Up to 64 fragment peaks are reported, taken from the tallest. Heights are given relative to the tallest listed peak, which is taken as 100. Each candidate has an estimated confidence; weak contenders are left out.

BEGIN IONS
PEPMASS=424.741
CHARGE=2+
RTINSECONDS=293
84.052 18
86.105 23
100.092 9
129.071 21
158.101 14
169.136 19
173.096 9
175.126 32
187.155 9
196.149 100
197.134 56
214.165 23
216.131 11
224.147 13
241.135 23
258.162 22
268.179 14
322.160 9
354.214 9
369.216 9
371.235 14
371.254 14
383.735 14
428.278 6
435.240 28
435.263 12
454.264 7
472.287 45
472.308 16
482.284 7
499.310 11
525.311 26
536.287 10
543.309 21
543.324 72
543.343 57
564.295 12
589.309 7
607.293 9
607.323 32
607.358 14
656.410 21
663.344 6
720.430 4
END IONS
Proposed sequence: QIATIM(+15.99)R (confidence 0.90)
Modifications: oxidation on M6 | Share of listed intensity explained: 25% | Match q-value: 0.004 | Taxon: Helicobacter pylori | Neutral mass: 847.467 Da | Order not fixed by the main ion series: Q1-I2, M6-R7
Peak assignments: 322.160 -> y2; 435.240 -> y3; 472.287 -> y4-CH4SO; 536.287 -> y4; 543.324 -> y5-CH4SO; 589.309 -> y5-H2O; 607.323 -> y5; 656.410 -> y6-CH4SO

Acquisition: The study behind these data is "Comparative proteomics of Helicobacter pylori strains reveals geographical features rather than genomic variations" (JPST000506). Sample details: organism: Helicobacter pylori. Cleavage enzyme: trypsin.